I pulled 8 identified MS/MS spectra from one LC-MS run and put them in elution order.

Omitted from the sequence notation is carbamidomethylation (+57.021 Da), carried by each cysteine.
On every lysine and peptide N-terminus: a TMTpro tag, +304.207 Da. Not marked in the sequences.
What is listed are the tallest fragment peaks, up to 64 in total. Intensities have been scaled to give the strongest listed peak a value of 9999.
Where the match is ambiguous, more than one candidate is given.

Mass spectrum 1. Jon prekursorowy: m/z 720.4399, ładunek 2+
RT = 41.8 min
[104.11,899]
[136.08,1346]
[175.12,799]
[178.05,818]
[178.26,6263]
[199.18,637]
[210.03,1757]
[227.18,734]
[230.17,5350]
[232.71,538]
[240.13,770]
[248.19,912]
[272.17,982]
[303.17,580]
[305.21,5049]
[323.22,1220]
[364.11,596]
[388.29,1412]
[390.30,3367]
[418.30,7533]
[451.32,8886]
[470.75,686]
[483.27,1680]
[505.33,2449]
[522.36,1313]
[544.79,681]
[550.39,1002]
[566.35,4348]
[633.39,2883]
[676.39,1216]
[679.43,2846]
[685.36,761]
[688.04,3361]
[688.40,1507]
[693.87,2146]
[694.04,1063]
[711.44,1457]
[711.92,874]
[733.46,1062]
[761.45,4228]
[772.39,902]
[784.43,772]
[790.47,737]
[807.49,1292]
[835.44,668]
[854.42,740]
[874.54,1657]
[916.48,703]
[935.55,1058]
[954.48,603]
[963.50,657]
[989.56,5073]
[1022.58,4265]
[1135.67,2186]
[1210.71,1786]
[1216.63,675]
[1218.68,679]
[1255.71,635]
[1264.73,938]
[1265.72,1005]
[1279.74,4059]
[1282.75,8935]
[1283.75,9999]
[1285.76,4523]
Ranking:
1. LSQQLDK, very high, 99%
Modified residues: only the fixed ones
Formula: C51[13C]14H112N12[15N]4O19
Share of listed intensity explained: 42%
Protein: General transcription factor IIF subunit 2 (Gtf2f2, Q8R0A0)
What each peak is: 305.21 -> cleaved tag, 390.30 -> a1, 418.30 -> b1, 451.32 -> y1, 505.33 -> b2, 566.35 -> y2, 633.39 -> b3, 679.43 -> y3, 711.44 -> prec-H2O 2+, 711.92 -> prec-NH3 2+, 733.46 -> a4, 761.45 -> b4, 790.47 -> y4-NH3, 807.49 -> y4, 874.54 -> b5, 935.55 -> y5, 989.56 -> b6, 1022.58 -> y6

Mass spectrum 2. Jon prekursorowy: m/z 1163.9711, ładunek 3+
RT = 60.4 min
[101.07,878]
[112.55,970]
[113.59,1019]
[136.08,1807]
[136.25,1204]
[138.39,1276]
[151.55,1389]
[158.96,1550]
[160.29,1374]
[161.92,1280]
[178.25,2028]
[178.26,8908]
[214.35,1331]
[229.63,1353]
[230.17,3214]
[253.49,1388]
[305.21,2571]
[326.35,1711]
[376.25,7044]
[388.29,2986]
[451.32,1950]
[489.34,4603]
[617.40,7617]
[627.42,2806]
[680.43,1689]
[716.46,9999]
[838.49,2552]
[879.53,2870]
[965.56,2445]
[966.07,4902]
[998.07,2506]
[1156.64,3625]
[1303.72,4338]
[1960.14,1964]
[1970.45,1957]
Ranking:
1. AIQVYYNPDQPPKPGM[+15.9949]IDSATQK, high, 90%
Modified residues: oxidation on M16
Formula: C138[13C]21H252N32[15N]6O46S
Share of listed intensity explained: 54%
Protein: Fibrinogen gamma chain (Fgg, Q8VCM7)
What each peak is: 101.07 -> imm Q, 136.08 -> imm Y, 305.21 -> cleaved tag, 376.25 -> b1, 451.32 -> y1, 489.34 -> b2, 617.40 -> b3, 627.42 -> internal-PPK, 680.43 -> y3, 716.46 -> b4, 838.49 -> y5, 879.53 -> b5, 1156.64 -> b7, 1303.72 -> y10-CH4SO

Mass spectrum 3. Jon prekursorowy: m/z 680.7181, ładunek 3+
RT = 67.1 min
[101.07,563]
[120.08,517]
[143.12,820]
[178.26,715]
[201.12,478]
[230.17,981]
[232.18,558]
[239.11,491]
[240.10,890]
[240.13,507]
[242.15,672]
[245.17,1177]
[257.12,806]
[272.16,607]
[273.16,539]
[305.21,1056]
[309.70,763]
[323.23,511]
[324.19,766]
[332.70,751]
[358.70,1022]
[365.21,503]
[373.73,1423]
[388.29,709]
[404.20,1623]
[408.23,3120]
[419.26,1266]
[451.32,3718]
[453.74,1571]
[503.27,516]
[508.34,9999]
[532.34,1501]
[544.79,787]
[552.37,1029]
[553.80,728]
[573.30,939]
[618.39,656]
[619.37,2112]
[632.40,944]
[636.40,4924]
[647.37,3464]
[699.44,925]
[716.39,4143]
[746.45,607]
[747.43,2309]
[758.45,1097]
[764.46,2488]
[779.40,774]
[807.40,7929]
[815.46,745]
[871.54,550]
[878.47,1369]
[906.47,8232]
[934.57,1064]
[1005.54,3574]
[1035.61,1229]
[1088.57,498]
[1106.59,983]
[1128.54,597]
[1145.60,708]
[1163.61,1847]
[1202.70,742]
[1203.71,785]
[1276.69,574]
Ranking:
1. NLDCVVTGLQQGK, very high, 99%
Modified residues: only the fixed ones
Formula: C75[13C]14H152N20[15N]4O27S
Share of listed intensity explained: 66%
Protein: Titin (Ttn, A2ASS6)
What each peak is: 101.07 -> imm Q, 201.12 -> internal-VT, 242.15 -> internal-LQ, 257.12 -> internal-QQ, 272.16 -> internal-TGL, 305.21 -> cleaved tag, 419.26 -> b1, 451.32 -> y1, 508.34 -> y2, 532.34 -> b2, 618.39 -> y3-H2O, 619.37 -> a3, 636.40 -> y3, 647.37 -> b3, 746.45 -> y4-H2O, 747.43 -> y4-NH3, 764.46 -> y4, 779.40 -> a4, 807.40 -> b4, 878.47 -> a5, 906.47 -> b5, 934.57 -> y6, 1005.54 -> b6, 1035.61 -> y7, 1088.57 -> b7-H2O, 1106.59 -> b7, 1145.60 -> b8-H2O, 1163.61 -> b8, 1276.69 -> b9

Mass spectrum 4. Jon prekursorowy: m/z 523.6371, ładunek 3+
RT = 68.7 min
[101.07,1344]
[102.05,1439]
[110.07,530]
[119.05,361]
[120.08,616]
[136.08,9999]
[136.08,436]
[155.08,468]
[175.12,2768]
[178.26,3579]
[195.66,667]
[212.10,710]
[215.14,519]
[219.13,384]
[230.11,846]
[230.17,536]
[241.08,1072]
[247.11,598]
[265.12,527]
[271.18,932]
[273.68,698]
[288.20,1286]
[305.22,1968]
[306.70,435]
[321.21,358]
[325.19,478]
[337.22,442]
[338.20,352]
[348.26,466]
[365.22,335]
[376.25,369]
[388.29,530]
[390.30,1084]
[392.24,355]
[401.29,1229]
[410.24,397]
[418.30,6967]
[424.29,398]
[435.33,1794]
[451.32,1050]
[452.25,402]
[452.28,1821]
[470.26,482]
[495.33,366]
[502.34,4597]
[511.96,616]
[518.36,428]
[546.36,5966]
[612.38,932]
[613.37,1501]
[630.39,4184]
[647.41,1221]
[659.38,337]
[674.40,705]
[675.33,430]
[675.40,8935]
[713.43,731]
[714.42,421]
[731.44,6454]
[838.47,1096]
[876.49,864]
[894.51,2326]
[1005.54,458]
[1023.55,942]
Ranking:
1. LQEYTQTILR, very high, 99%
Modified residues: only the fixed ones
Formula: C64[13C]7H118N16[15N]2O21
Share of listed intensity explained: 77%
Protein: Calretinin (Calb2, Q08331)
What each peak is: 101.07 -> imm Q, 102.05 -> imm E, 136.08 -> imm Y, 175.12 -> y1, 212.10 -> internal-TQ-H2O, 215.14 -> internal-TI, 230.11 -> internal-TQ, 247.11 -> internal-YT-H2O, 265.12 -> internal-YT, 271.18 -> y2-NH3, 288.20 -> y2, 305.22 -> cleaved tag, 306.70 -> y5-H2O 2+, 390.30 -> a1, 401.29 -> y3, 418.30 -> b1, 502.34 -> y4, 518.36 -> a2, 546.36 -> b2, 612.38 -> y5-H2O, 613.37 -> y5-NH3, 630.39 -> y5, 647.41 -> a3, 675.40 -> b3, 713.43 -> y6-H2O, 731.44 -> y6, 838.47 -> b4, 876.49 -> y7-H2O, 894.51 -> y7, 1005.54 -> y8-H2O, 1023.55 -> y8

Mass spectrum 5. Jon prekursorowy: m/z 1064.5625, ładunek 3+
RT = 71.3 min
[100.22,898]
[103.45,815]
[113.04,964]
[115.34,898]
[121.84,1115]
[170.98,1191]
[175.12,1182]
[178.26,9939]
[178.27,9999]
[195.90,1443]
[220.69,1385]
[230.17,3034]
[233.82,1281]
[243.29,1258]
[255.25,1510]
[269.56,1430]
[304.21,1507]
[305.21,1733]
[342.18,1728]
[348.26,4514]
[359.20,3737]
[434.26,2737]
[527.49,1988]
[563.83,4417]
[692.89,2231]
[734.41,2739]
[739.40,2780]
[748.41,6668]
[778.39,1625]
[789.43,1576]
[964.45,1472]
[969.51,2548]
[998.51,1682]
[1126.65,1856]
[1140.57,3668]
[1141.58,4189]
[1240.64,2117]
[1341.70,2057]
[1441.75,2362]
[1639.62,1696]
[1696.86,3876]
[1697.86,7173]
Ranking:
1. EMKEPGSQPGTTTVTSYLSMVPSR, high, 90%
Modified residues: only the fixed ones
Formula: C125[13C]14H229N31[15N]4O45S2
Share of listed intensity explained: 44%
Protein: Cd155 (Pvr, Q91WP1)
What each peak is: 175.12 -> y1, 305.21 -> cleaved tag, 342.18 -> y3-NH3, 359.20 -> y3, 434.26 -> b1, 563.83 -> b4 2+, 739.40 -> b8-H2O 2+, 748.41 -> b8 2+, 789.43 -> y7, 1126.65 -> b4, 1140.57 -> y10, 1141.58 -> y10 iso1, 1441.75 -> y13, 1696.86 -> y16, 1697.86 -> y16 iso1

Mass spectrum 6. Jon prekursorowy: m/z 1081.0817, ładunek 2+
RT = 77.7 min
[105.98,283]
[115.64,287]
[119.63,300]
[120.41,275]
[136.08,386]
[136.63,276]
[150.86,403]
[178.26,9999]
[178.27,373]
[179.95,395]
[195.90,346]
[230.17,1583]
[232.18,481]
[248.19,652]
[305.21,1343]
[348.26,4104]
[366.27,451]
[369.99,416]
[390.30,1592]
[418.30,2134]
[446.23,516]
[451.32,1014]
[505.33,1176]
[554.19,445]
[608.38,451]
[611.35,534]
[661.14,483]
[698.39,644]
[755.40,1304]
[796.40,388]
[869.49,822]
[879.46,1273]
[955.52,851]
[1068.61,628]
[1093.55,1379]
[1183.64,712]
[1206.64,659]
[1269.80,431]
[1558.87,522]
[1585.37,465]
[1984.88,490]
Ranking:
1. ISMQDVDLSLGSCK, very high, 99%
Modified residues: only the fixed ones
Formula: C79[13C]14H159N19[15N]4O30S2
Share of listed intensity explained: 38%
Protein: AHNAK nucleoprotein (Ahnak, E9Q616)
What each peak is: 305.21 -> cleaved tag, 390.30 -> a1, 418.30 -> b1, 451.32 -> y1, 505.33 -> b2, 608.38 -> a3, 611.35 -> y2, 698.39 -> y3, 755.40 -> y4, 879.46 -> b5, 955.52 -> y6, 1068.61 -> y7, 1093.55 -> b7, 1183.64 -> y8, 1206.64 -> b8

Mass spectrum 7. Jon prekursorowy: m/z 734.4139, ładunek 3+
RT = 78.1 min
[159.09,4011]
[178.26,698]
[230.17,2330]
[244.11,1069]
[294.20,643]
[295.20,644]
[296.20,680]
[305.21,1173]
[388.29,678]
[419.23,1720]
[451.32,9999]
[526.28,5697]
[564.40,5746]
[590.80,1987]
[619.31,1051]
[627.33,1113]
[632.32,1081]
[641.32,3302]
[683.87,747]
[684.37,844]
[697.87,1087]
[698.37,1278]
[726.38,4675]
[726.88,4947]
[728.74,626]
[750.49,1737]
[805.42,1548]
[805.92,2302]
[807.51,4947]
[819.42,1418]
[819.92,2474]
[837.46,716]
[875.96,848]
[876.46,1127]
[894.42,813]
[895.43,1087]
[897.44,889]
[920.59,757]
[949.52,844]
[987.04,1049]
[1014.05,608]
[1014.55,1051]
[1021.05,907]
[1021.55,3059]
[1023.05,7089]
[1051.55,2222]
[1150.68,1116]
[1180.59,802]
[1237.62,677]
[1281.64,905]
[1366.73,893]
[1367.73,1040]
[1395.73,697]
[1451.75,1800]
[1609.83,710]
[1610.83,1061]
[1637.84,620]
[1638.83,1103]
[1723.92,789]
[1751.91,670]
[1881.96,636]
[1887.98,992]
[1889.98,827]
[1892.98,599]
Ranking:
1. FNRDVDETIGWIK, very high, 99%
Modified residues: only the fixed ones
Formula: C88[13C]14H159N21[15N]4O28
Share of listed intensity explained: 65%
Protein: Spectrin alpha chain, non-erythrocytic 1 (Sptan1, P16546)
What each peak is: 159.09 -> imm W, 244.11 -> internal-GW, 305.21 -> cleaved tag, 419.23 -> b4 2+, 451.32 -> y1, 526.28 -> b6 2+, 564.40 -> y2, 590.80 -> b7 2+, 632.32 -> b8-H2O 2+, 641.32 -> b8 2+, 697.87 -> b9 2+, 698.37 -> b9 2+ iso1, 726.38 -> b10 2+, 726.88 -> b10 2+ iso1, 728.74 -> prec-NH3 3+, 750.49 -> y3, 807.51 -> y4, 819.42 -> b11 2+, 819.92 -> b11 2+ iso1, 837.46 -> b4, 875.96 -> b12 2+, 876.46 -> b12 2+ iso1, 920.59 -> y5, 1051.55 -> b6, 1150.68 -> y7, 1180.59 -> b7, 1281.64 -> b8, 1451.75 -> b10, 1609.83 -> a11, 1610.83 -> a11 iso1, 1637.84 -> b11, 1638.83 -> b11 iso1

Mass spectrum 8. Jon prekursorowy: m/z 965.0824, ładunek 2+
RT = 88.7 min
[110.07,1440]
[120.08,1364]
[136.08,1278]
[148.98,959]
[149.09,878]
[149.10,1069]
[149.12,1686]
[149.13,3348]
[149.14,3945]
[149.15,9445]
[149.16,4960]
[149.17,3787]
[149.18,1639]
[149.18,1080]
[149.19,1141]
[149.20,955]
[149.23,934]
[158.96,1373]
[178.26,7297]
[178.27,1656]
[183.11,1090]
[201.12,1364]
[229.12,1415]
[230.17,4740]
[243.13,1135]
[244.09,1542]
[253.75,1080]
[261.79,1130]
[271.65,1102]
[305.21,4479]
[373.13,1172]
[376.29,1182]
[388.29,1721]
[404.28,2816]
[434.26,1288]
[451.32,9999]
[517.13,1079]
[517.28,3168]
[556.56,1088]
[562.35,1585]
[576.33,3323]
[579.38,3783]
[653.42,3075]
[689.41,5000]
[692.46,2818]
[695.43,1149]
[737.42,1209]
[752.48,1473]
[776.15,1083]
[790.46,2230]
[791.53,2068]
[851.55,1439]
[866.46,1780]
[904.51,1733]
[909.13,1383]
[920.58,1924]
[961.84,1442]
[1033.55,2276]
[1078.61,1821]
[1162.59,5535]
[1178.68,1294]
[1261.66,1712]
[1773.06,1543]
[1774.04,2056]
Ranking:
1. VGFEEVIVVTTK, very high, 99%
Modified residues: only the fixed ones
Formula: C77[13C]14H151N15[15N]4O25
Share of listed intensity explained: 21%
Protein: Translation initiation factor eIF2B subunit gamma (Eif2b3, B1AUN2)
What each peak is: 120.08 -> imm F, 305.21 -> cleaved tag, 376.29 -> a1, 404.28 -> b1, 451.32 -> y1, 653.42 -> y3, 737.42 -> b4, 752.48 -> y4, 851.55 -> y5, 866.46 -> b5, 1078.61 -> b7

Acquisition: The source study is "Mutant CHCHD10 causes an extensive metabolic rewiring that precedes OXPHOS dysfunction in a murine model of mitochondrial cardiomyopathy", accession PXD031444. Source organism: Mus musculus. Conditions of this sample: material: heart. Proteolysis: trypsin. Mass spectrometer: Orbitrap Fusion Lumos. Fragmentation method: HCD.